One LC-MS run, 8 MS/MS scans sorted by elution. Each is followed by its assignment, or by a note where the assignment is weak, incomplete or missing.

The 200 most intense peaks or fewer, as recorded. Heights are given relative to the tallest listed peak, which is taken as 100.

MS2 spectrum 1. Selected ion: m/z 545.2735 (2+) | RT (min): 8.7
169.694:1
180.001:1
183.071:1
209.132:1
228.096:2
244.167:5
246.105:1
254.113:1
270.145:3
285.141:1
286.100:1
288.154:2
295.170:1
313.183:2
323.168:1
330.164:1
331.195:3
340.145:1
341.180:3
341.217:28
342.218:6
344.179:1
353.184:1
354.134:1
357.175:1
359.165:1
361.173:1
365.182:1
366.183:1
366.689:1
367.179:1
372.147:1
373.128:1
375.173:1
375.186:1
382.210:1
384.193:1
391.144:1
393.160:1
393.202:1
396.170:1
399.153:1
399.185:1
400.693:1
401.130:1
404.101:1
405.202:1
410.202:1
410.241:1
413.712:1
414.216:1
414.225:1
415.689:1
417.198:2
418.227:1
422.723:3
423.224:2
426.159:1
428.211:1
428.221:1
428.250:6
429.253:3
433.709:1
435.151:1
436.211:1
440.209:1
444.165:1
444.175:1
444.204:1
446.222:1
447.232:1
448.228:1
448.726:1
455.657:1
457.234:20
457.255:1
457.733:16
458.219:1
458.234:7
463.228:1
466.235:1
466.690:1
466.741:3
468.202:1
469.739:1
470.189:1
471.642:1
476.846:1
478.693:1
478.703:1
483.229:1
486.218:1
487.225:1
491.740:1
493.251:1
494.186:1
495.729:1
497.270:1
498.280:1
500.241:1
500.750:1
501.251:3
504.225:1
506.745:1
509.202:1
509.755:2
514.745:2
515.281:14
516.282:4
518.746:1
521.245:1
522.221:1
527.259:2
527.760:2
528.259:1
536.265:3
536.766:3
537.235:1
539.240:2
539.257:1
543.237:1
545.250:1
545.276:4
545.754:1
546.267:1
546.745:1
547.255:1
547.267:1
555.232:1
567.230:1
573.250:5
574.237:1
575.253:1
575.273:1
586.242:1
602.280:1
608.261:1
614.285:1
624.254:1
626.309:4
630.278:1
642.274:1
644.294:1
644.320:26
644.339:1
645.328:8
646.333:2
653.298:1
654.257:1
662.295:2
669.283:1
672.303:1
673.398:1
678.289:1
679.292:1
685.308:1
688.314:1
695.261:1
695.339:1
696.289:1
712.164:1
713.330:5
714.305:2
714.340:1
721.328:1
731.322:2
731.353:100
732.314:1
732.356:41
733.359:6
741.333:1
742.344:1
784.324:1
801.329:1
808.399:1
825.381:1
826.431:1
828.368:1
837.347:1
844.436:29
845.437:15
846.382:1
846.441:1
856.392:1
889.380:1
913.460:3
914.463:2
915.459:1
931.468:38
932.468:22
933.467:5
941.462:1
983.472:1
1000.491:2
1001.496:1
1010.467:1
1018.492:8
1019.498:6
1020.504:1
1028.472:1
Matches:
1) ASSLSESSPPK: almost certain, 99%
Precursor error: -2.3 ppm | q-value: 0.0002 | Taxon: Homo sapiens
Annotation:
731.353 y7
732.356 y7 M+1
931.468 y9
844.436 y8
341.217 y3
644.320 y6
932.468 y9 M+1
457.234 y9-H2O++
457.733 y9-H2O++ M+1
845.437 y8 M+1
515.281 y5
645.328 y6 M+1
1018.492 y10
458.234 y9-H2O++ M+2
1019.498 y10 M+1
428.250 y4
342.218 y3 M+1
733.359 y7 M+2
933.467 y9 M+2
244.167 y2
516.282 y5 M+1
545.276 precursor++
626.309 y6-H2O
341.180 b4-H2O
422.723 y8++
536.265 precursor-H2O++
429.253 y4 M+1
270.145 internal-SSL-H2O
536.766 precursor-H2O++ M+1
913.460 y9-H2O
509.755 y10++
731.322 b8-H2O
423.224 y8++ M+1
288.154 internal-SSL
646.333 y6 M+2
914.463 y9-H2O M+1
228.096 b3-H2O
417.198 internal-SLSE
662.295 b7
1000.491 y10-H2O
366.183 y7++
1001.496 y10-H2O M+1
828.368 b9-H2O
846.441 y8 M+2
418.227 a5
446.222 b5
428.211 b5-H2O
644.294 b7-H2O
357.175 y7-H2O++
466.235 y9++
846.382 b9
915.459 y9-H2O M+2
375.186 internal-SSLS
826.431 y8-H2O
500.750 y10-H2O++
497.270 y5-H2O
1020.504 y10 M+2
410.241 y4-H2O
413.712 y8-H2O++
246.105 b3
414.216 y8-H2O++ M+1
330.164 internal-LSE
391.144 internal-SESS

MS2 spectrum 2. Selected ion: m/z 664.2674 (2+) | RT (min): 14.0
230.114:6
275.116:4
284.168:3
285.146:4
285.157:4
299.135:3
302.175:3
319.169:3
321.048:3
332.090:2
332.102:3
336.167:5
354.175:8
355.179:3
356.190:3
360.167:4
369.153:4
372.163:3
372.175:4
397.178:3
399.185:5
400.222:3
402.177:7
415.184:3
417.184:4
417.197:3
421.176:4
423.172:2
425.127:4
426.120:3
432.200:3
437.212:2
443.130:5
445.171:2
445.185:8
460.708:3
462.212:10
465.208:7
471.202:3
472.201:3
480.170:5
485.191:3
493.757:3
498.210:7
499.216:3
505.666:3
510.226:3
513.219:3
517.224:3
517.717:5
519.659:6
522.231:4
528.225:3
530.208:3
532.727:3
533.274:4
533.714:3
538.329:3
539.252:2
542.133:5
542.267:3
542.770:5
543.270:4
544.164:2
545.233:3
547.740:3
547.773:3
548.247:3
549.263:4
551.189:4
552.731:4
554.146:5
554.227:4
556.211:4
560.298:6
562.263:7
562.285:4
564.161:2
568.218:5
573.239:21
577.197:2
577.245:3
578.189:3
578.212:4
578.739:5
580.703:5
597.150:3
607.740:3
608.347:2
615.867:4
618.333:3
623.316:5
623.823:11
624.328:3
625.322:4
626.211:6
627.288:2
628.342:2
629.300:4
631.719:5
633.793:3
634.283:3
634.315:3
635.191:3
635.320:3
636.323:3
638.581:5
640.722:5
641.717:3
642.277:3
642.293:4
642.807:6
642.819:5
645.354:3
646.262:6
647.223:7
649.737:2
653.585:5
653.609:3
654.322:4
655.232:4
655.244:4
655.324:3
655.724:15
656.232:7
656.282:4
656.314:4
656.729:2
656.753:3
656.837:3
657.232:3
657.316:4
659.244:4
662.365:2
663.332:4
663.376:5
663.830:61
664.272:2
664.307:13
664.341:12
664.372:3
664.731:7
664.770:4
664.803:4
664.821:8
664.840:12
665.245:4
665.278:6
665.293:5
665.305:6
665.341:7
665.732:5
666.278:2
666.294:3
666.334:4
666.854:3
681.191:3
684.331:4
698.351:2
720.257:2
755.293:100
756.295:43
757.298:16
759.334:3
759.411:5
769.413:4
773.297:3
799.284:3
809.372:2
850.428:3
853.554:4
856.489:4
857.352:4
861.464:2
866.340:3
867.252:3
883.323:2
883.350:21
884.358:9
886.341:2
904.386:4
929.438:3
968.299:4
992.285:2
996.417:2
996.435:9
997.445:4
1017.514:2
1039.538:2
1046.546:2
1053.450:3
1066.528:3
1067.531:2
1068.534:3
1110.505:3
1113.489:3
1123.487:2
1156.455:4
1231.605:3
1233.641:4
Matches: no peptide assigned

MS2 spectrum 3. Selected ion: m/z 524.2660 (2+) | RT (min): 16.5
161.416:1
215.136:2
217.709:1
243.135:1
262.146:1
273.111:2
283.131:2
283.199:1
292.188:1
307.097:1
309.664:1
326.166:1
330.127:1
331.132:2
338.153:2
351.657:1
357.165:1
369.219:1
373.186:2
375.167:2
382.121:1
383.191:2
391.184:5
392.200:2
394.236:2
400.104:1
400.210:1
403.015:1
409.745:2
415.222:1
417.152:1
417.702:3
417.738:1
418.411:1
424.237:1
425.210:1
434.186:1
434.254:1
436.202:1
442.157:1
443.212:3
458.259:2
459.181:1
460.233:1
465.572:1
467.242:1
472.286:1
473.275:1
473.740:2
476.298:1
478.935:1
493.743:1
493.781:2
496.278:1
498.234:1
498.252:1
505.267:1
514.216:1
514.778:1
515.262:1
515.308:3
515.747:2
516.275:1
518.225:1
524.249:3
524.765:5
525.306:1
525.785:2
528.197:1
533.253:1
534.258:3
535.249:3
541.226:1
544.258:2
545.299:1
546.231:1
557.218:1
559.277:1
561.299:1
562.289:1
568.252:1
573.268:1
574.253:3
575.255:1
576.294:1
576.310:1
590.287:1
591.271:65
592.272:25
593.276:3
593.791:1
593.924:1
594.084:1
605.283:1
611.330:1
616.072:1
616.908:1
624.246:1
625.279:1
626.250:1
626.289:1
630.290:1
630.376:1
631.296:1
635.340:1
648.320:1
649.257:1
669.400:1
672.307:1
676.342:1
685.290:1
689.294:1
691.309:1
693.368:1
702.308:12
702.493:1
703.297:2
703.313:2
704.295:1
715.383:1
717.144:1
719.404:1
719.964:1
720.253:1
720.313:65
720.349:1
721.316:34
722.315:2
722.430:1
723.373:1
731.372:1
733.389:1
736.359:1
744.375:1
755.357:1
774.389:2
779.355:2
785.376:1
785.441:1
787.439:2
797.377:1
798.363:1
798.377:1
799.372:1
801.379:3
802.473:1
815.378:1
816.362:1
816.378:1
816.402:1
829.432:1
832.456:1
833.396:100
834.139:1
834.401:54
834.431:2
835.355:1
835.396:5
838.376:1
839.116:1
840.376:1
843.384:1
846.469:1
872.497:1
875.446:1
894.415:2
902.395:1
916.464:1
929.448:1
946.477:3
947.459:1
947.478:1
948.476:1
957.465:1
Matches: unassigned

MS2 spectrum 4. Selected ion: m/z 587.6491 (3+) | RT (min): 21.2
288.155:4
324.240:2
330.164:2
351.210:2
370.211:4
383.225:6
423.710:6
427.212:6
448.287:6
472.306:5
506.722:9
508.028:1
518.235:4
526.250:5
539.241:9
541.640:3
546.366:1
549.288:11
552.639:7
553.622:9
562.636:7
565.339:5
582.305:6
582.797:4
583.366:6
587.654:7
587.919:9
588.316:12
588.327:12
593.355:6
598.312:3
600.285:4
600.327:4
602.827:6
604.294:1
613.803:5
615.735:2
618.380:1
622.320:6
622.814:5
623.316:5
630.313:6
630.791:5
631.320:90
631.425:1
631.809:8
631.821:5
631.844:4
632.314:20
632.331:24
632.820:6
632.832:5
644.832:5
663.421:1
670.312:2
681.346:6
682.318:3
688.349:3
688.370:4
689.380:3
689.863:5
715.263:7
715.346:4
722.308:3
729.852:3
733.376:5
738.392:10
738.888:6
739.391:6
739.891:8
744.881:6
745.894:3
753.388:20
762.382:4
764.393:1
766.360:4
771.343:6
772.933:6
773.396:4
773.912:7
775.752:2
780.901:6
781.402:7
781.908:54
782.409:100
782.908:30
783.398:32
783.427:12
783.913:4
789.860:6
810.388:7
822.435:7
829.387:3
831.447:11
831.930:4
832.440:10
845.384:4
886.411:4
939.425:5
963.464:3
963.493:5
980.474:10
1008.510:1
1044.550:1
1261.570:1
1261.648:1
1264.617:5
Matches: no reliable match

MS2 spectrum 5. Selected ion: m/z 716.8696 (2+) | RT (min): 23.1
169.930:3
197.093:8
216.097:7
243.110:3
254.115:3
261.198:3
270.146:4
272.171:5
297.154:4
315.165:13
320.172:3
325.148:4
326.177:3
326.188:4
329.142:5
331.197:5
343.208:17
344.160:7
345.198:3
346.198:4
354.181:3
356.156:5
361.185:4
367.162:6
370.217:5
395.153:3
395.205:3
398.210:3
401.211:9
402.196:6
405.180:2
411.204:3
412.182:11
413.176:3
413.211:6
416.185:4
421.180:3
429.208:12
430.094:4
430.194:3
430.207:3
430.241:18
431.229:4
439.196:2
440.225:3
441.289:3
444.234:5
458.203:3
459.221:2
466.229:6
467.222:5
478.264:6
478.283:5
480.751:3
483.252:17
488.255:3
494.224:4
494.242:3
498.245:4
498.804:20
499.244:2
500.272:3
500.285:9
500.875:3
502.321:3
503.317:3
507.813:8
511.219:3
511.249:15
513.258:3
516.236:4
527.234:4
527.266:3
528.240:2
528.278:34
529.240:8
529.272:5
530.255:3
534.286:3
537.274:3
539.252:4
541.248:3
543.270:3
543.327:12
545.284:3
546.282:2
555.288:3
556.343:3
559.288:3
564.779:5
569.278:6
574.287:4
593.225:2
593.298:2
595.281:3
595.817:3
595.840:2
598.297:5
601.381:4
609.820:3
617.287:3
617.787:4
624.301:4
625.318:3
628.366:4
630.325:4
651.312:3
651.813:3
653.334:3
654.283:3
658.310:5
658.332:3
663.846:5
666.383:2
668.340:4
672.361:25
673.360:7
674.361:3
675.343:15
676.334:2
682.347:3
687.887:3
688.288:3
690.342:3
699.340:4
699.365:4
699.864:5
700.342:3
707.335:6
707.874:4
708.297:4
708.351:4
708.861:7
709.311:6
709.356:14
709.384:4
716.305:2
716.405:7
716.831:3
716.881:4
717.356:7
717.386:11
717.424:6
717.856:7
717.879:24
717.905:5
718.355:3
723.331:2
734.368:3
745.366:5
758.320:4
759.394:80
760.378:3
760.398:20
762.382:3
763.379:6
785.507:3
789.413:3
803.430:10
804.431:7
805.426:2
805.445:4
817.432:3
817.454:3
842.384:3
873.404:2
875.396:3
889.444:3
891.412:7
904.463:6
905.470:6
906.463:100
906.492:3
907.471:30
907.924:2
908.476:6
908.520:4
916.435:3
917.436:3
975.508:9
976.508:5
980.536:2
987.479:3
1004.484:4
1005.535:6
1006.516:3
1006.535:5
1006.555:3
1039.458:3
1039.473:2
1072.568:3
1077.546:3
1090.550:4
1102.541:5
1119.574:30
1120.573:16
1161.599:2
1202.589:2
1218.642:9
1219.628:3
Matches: none found
Seems to contain ions of: TNVNVFSELSAPR, charge 2, m/z 717.36; its peaks: b2 216.097, y2 272.171, b3 315.165, y3 343.208, b4 429.208, y4 430.241, b5 528.278, y5 543.327, b6 675.343, y7 759.394, b7 762.382, y8 906.463, y9 1005.535, y10 1119.574, y11 1218.642

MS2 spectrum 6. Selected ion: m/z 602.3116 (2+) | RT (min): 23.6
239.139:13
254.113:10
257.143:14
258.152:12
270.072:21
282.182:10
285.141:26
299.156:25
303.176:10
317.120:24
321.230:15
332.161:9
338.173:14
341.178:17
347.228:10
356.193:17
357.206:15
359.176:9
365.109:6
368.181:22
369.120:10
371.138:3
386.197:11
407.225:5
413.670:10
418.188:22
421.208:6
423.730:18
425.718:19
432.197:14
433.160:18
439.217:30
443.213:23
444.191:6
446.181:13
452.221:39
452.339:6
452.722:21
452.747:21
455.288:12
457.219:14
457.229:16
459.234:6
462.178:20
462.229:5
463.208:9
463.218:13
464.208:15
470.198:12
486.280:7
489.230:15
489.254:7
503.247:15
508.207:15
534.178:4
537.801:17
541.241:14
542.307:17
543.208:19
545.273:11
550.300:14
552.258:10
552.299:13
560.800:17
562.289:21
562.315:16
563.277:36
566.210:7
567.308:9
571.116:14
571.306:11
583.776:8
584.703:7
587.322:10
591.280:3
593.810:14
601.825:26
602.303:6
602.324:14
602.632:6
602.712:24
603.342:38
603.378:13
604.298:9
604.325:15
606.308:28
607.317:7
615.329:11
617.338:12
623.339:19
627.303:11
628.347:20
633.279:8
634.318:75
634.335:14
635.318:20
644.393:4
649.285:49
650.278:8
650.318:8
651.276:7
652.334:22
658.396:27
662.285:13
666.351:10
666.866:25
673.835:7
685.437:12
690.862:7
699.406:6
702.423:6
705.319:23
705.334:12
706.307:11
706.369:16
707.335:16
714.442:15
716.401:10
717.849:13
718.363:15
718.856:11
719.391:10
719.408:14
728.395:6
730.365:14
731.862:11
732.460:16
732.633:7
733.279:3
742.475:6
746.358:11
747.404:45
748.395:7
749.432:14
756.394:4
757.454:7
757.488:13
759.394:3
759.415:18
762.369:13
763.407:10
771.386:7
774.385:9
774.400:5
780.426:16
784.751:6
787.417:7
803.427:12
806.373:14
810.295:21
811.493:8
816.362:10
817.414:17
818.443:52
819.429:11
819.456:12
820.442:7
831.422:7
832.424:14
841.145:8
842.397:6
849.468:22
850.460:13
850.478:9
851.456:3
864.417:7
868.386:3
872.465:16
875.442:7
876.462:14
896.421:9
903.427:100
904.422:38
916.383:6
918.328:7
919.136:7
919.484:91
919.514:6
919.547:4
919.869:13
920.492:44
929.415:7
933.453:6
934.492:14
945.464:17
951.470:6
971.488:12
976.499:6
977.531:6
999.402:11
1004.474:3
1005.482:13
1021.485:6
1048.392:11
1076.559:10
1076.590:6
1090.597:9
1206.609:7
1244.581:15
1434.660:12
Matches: no reliable match

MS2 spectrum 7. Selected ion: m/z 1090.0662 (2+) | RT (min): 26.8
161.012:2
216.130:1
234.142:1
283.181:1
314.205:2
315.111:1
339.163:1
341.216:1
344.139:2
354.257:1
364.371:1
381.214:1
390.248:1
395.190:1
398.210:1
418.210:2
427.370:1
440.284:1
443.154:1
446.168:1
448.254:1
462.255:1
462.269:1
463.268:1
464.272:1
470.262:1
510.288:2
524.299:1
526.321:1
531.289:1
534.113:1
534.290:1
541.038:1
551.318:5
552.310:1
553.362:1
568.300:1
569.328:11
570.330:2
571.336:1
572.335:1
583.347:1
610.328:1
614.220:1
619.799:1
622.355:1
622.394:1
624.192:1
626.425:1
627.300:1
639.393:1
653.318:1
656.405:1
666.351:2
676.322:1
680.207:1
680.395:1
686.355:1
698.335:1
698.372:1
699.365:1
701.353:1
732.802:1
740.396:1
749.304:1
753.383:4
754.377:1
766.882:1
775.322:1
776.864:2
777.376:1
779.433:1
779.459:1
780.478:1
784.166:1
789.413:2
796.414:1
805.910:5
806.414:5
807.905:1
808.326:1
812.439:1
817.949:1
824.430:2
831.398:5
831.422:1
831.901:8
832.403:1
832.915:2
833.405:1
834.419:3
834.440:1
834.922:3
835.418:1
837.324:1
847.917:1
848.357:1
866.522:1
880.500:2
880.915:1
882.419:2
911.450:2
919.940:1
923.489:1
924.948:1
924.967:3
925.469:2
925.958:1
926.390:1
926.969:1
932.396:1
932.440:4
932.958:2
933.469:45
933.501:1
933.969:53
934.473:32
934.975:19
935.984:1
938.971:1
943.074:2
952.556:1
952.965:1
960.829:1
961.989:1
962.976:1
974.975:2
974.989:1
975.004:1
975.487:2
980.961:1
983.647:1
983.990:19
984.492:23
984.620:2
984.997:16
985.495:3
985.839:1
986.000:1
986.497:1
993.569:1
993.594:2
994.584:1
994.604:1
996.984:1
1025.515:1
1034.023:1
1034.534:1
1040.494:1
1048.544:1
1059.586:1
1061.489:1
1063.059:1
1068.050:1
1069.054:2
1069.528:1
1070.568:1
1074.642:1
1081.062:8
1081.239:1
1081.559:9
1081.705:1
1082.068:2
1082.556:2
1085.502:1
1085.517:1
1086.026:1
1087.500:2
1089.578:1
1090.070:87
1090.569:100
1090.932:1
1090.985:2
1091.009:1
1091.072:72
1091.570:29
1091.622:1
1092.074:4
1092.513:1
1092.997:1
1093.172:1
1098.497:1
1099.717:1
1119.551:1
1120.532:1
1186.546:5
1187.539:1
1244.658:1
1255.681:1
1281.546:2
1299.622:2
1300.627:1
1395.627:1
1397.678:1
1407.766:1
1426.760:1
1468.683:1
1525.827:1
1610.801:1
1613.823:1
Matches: unidentified

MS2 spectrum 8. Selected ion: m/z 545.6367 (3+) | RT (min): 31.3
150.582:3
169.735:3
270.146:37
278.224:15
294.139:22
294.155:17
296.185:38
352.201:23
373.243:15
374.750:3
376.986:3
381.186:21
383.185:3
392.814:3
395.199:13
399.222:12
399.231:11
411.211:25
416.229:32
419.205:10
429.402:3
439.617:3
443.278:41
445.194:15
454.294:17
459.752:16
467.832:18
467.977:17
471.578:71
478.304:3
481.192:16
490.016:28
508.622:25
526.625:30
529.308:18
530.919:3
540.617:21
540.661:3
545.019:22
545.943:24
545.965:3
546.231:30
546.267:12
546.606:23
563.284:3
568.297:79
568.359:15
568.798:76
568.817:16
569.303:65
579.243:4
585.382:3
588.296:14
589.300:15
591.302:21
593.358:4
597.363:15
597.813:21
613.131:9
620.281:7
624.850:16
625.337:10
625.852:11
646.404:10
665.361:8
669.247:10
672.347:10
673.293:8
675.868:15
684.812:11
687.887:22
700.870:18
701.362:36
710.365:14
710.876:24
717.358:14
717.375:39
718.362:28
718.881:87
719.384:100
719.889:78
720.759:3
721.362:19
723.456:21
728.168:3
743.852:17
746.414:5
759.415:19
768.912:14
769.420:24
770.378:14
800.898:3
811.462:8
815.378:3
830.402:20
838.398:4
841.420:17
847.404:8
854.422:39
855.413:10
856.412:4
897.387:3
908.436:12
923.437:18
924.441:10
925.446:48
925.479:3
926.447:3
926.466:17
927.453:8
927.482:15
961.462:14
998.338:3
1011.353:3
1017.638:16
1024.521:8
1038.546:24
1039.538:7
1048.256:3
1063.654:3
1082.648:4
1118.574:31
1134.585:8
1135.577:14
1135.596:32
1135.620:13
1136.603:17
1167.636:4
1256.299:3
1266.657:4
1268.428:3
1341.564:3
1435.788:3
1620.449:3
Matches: unassigned

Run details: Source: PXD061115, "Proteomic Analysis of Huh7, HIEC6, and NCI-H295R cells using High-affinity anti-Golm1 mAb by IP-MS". This one is from Homo sapiens. The sample: strain: HIEC-6; treatment: control IgG pull-down; extract: immunoprecipitation. Enzyme: trypsin. The measurements were made on Bruker Daltonics timsTOF series.